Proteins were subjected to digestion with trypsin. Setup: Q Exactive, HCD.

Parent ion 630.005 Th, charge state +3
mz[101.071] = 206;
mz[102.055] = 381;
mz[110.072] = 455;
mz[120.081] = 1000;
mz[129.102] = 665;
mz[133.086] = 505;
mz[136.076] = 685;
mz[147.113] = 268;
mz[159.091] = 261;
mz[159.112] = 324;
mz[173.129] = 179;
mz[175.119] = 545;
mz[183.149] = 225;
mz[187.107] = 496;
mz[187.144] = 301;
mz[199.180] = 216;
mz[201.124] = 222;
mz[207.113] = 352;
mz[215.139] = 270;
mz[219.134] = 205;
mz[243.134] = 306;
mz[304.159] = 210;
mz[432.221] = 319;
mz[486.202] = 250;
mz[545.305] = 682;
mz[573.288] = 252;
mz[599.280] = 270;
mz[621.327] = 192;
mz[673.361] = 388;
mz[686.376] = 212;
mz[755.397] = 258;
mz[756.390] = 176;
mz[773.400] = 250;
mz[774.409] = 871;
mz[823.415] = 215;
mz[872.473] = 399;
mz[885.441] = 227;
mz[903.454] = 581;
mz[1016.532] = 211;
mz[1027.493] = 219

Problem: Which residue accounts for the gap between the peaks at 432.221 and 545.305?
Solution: The gap comes to 113.084. The residue that fits is leucine or isoleucine (L/I), residue mass 113.084.

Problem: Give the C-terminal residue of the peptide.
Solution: The residue is arginine (R).

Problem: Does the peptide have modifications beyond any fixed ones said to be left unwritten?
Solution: No, there is none to report.

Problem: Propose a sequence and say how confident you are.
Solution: {"KSEDLISVLETQLQER": "99%"}

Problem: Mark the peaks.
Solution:
immonium Q 101.071
immonium E 102.055
y1 175.119
y2 304.159
y3 432.221
y4 545.305
b5 573.288
y5 673.361
b6 686.376
b7-H2O 755.397
b7 773.400
y6 774.409
b8 872.473
y7-H2O 885.441
y7 903.454
y8 1016.532